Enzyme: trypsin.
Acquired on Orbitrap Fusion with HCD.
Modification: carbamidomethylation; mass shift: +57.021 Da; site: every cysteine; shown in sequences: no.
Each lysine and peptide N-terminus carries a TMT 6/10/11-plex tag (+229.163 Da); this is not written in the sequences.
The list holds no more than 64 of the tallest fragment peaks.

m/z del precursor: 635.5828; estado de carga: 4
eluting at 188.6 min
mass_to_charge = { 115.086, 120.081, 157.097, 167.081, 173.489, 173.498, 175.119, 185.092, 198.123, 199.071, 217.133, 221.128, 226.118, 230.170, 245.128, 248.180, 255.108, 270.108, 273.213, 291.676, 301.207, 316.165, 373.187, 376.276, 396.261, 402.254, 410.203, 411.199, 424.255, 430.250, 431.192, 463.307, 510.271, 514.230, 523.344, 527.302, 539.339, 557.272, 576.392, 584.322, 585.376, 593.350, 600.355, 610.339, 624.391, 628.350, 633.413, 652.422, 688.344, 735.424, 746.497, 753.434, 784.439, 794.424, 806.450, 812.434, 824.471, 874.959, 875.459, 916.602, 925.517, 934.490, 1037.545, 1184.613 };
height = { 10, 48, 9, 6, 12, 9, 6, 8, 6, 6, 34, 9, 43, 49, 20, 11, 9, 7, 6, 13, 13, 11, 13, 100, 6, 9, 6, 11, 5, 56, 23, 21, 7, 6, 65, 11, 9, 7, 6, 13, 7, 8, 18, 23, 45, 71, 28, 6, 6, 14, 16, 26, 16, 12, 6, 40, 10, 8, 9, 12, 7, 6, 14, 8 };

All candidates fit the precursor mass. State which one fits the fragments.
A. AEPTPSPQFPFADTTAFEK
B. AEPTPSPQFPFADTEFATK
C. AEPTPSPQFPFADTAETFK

C.

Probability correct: 99%
Annotated peaks:
mz,ion
376.276,y1+
628.350,b4+
523.344,y2+
430.250,b2+
230.170,whole tag
120.081,imm. F
624.391,y3+
226.118,PQ internal
812.434,b6+
217.133,FP-CO internal
753.434,y4+
431.192,PFAD internal
610.339,b4-H2O+
245.128,FP internal
600.355,a4+
784.439,a6+
1037.545,b8+
735.424,y4-H2O+
301.207,b1+
373.187,PQF internal
794.424,b6-H2O+
527.302,b3+
316.165,PFA internal
824.471,y5+
157.097,PS-CO internal
402.254,a2+
1184.613,b9+
185.092,PS internal
557.272,PSPQF internal
925.517,y6+
198.123,PQ-CO internal
167.081,PS-H2O internal
688.344,PQFPFA internal
410.203,PSPQ internal
273.213,a1+